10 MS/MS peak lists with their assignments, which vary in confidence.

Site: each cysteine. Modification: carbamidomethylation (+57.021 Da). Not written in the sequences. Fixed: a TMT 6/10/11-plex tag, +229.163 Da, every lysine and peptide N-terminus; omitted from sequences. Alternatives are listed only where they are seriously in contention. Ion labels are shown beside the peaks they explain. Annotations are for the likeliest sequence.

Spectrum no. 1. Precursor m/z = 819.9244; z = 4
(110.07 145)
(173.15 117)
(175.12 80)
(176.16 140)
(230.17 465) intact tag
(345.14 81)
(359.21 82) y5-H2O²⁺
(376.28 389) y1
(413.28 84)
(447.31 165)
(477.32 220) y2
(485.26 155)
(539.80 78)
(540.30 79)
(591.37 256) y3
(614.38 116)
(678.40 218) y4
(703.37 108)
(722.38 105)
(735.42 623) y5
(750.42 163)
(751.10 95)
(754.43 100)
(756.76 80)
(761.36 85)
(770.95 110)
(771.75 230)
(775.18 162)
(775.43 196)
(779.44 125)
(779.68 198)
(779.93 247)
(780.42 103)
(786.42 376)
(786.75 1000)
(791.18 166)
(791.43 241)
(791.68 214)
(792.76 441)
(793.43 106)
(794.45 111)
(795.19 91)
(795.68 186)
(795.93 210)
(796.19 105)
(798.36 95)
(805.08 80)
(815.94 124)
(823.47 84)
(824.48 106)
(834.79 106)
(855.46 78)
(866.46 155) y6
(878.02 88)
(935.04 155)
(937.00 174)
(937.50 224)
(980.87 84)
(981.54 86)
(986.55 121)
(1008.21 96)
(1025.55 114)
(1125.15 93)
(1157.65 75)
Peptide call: S[Phospho]DKKPDREEIPM[Oxidation]SNMGSNTK - 0.55 / SDKKPDREEIPM[Oxidation]S[Phospho]NMGSNTK - 0.25
From protein: Catenin delta 1 (Ctnnd1, A0ABK0LIE1) | Position in protein: 879-898 | Organism: Rattus norvegicus

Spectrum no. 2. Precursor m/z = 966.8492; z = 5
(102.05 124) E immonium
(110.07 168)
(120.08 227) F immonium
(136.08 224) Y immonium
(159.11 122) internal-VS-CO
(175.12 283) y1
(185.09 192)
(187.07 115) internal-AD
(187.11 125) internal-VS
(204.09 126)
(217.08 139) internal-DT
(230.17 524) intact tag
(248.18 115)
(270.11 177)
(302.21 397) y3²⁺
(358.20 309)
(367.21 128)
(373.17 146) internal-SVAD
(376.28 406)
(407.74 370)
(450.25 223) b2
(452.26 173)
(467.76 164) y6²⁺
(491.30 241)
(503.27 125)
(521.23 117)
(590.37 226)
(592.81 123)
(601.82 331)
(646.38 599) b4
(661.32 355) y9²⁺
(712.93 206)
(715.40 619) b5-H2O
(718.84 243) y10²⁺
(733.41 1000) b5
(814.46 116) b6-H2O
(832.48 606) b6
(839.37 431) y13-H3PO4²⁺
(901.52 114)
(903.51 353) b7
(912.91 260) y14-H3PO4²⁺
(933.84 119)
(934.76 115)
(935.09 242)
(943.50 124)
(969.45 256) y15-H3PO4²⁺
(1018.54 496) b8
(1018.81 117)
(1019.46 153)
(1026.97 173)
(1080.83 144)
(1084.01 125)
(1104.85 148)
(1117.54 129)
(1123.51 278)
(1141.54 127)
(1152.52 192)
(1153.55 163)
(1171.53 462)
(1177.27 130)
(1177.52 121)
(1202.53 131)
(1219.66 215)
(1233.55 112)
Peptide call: YGPVSVADTTGSGAADAKDDDDIDLFGS[Phospho]DDEEESEDAKR - 0.85
Chemical formula: C190[13C]12H313N47[15N]3O84P | Precursor mass error: +5.9 ppm | Intensity explained: 53% | From protein: Elongation factor 1-beta (Eef1b2, A6IPG1) | Position in protein: 79-117 | Organism: Rattus norvegicus

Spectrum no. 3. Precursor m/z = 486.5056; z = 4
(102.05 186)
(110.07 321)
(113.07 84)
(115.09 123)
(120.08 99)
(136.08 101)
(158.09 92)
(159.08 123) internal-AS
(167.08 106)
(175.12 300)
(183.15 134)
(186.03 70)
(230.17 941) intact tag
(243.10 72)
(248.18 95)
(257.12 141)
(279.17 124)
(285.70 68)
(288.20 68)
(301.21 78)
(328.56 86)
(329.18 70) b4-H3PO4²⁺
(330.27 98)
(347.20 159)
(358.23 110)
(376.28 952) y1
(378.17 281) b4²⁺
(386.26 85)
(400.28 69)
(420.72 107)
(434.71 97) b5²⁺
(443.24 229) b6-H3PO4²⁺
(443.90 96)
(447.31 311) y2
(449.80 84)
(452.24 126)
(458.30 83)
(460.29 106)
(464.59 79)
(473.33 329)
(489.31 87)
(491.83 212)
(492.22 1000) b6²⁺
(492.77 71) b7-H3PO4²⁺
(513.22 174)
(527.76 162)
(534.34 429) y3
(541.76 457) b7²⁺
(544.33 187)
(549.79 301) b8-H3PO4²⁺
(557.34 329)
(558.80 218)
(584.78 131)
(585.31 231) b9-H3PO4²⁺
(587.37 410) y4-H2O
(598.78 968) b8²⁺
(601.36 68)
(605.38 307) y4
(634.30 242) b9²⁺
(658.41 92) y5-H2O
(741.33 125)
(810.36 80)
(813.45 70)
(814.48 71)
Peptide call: S[Phospho]RSDIDVNAAASAK - 0.75 / SRS[Phospho]DIDVNAAASAK - 0.25
From protein: Cytoplasmic linker associated protein 1 (Clasp1, F1LNQ9) | Position in protein: 598-611 | Organism: Rattus norvegicus

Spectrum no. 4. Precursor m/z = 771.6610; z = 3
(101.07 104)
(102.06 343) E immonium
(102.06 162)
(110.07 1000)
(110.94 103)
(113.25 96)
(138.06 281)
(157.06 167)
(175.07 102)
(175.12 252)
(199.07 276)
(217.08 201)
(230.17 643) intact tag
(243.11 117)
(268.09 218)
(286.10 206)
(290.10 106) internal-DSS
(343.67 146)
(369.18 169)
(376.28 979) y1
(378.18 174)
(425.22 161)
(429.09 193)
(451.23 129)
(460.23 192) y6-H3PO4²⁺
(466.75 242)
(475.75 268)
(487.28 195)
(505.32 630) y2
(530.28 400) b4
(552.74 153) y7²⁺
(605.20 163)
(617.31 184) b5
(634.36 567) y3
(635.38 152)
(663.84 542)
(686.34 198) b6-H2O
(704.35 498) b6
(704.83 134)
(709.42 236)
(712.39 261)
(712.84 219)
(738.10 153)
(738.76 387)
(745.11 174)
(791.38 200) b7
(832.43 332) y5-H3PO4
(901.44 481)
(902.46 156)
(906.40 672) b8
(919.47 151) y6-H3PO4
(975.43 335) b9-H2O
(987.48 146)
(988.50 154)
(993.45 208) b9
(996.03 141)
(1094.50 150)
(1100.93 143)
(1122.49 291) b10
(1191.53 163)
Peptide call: AGGDSSSDSESSSS[Phospho]EEEK - 0.80 / AGGDSSSDSESSS[Phospho]SEEEK - 0.15
From protein: Nucleolar and coiled-body phosphoprotein 1 (Nolc1, P41777) | Position in protein: 474-491 | Organism: Rattus norvegicus

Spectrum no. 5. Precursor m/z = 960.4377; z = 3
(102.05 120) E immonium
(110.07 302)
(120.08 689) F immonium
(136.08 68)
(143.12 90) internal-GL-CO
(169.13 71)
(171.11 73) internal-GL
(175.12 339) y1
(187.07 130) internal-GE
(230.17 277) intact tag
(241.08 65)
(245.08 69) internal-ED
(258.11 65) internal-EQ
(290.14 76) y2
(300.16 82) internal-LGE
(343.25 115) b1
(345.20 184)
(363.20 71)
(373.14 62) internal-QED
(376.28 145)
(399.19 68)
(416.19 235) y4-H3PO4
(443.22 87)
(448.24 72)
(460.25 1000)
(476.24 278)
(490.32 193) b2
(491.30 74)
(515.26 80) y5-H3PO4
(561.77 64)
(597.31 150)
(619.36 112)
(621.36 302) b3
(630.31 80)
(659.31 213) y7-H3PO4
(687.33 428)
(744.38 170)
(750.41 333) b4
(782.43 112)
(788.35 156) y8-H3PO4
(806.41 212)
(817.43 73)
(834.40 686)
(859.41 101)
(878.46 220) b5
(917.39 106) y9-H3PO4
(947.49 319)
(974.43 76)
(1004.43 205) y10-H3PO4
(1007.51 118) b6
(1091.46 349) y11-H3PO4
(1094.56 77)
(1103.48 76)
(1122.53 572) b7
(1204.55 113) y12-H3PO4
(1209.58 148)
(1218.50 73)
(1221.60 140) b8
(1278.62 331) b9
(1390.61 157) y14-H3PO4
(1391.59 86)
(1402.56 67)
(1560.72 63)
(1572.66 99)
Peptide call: LFMEQEDVGLGELSSEEGSVGS[Phospho]DR - 0.98
Chemical formula: C114[13C]4H189N29[15N]O49PS | Precursor mass error: +4.5 ppm | Intensity explained: 51%

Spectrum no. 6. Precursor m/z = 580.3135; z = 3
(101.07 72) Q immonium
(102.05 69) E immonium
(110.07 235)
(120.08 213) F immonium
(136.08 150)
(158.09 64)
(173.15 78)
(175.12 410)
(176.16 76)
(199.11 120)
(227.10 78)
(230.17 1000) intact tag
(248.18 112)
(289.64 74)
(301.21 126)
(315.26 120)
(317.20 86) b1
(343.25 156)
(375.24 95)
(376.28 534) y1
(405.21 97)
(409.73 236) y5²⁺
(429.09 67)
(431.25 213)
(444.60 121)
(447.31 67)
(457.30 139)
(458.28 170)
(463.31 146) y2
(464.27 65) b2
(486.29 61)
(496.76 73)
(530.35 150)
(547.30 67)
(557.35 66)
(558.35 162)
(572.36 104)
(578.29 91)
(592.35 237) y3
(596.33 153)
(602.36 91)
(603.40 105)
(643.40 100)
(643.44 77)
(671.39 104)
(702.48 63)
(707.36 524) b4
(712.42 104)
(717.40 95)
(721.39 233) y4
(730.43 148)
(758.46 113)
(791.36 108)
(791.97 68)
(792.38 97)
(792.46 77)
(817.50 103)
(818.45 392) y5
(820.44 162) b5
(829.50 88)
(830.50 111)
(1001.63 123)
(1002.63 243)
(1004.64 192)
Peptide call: SFDQLTPEESK - 0.99
Chemical formula: C71[13C]8H125N15[15N]2O26 | Precursor mass error: -0.2 ppm | Intensity explained: 40% | From protein: Calumenin (Calu, A6IEC6) | Position in protein: 60-70 | Organism: Rattus norvegicus

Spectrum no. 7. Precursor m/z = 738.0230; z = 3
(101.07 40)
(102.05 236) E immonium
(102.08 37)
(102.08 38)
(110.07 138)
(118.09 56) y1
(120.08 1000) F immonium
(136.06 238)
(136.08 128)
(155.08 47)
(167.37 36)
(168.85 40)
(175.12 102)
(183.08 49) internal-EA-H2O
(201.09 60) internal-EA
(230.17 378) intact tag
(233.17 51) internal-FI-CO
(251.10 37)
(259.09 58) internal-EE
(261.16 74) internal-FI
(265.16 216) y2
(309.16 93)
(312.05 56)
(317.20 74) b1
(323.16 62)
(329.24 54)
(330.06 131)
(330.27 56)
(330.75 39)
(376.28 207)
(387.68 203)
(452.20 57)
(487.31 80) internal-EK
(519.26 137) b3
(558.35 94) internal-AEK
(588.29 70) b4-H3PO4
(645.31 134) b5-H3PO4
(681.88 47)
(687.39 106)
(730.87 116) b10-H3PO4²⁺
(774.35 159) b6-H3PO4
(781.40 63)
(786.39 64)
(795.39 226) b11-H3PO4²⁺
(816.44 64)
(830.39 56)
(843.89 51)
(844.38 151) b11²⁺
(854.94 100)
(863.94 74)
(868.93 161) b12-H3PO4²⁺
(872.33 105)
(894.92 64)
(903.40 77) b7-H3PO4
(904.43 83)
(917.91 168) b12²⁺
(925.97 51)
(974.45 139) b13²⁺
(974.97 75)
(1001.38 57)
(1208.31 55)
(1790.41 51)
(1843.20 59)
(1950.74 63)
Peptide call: SSDS[Phospho]GEEAEKEFIFV - 0.98
Chemical formula: C89[13C]8H149N18[15N]2O36P | Precursor mass error: +3.7 ppm | Intensity explained: 56%

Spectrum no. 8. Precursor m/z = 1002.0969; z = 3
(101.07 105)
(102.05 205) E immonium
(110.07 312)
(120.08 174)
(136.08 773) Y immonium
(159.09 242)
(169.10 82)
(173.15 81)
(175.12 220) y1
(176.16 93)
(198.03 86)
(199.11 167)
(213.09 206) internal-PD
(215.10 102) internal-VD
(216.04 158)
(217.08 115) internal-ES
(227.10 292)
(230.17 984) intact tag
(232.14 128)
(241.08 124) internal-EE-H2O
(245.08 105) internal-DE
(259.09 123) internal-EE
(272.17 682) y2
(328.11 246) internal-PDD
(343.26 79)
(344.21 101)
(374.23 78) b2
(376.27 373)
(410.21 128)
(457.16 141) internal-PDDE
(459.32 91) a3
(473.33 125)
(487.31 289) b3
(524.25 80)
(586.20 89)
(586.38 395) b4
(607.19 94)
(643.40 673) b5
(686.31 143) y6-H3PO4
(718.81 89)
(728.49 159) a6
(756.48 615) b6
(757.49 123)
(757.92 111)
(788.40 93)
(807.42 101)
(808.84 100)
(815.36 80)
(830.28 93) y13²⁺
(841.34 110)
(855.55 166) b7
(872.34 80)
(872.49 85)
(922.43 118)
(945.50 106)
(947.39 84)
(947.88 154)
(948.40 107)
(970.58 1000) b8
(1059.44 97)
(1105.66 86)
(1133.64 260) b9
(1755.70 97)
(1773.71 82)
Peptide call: GSLVGLVDYPDDEEEDEEEESS[Phospho]PR - 0.80 / GSLVGLVDYPDDEEEDEEEES[Phospho]SPR - 0.20
From protein: RCG23322, isoform CRA_a (Ppp4r3b, A6JQA6) | Position in protein: 790-813 | Organism: Rattus norvegicus

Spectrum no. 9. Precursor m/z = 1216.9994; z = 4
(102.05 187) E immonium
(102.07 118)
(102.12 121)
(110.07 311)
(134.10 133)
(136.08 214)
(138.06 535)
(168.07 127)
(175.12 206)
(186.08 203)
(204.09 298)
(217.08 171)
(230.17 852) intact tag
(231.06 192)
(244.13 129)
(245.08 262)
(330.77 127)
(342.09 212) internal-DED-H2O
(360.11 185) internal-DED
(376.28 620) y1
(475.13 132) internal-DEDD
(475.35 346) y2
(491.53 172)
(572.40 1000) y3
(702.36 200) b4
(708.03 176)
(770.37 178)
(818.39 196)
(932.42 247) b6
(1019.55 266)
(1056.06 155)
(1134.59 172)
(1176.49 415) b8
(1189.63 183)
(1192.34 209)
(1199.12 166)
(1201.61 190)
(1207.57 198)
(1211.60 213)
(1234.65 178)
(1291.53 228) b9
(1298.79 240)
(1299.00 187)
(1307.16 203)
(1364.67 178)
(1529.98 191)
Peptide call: LDEDDDEDDEDDEDDEDDDDDDFDEEETEEKVPVK - 0.60

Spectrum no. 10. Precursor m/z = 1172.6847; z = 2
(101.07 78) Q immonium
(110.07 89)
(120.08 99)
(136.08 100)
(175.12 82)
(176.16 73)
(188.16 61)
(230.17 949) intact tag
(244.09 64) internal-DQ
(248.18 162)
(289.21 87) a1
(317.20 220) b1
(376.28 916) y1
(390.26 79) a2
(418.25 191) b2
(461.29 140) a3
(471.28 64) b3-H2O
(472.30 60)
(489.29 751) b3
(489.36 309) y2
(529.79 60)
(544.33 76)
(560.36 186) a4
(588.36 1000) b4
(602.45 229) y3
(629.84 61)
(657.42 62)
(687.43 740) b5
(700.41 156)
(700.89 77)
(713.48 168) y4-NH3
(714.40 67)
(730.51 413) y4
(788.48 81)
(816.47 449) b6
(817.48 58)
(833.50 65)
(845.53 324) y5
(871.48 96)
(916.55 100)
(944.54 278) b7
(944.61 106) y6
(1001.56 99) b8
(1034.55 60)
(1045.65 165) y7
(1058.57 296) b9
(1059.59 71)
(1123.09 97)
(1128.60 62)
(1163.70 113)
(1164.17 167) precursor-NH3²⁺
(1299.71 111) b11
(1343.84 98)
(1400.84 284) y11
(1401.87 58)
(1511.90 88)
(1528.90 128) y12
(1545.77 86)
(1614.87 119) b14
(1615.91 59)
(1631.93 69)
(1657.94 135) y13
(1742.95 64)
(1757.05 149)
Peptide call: STAVVEQGGIQTVDQLIK - 0.99
Chemical formula: C97[13C]8H180N24[15N]2O33 | Precursor mass error: +5.7 ppm | Intensity explained: 77% | From protein: Programmed cell death 6-interacting protein (Pdcd6ip, Q9QZA2) | Position in protein: 426-443 | Organism: Rattus norvegicus

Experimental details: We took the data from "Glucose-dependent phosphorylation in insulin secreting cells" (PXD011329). The specimen is from Rattus norvegicus. RIPA lysis, TCEP reduction, iodoacetamide alkylation, methanol/chloroform precipitation, trypsin/LysC digestion, TMT10plex labelling and pooling, TiO2 phosphopeptide enrichment; nano RP-LC MS/MS on an LTQ Orbitrap Elite with C18 PepMap columns. Peptides were generated by digestion with trypsin. Spectra were acquired on LTQ Orbitrap Elite.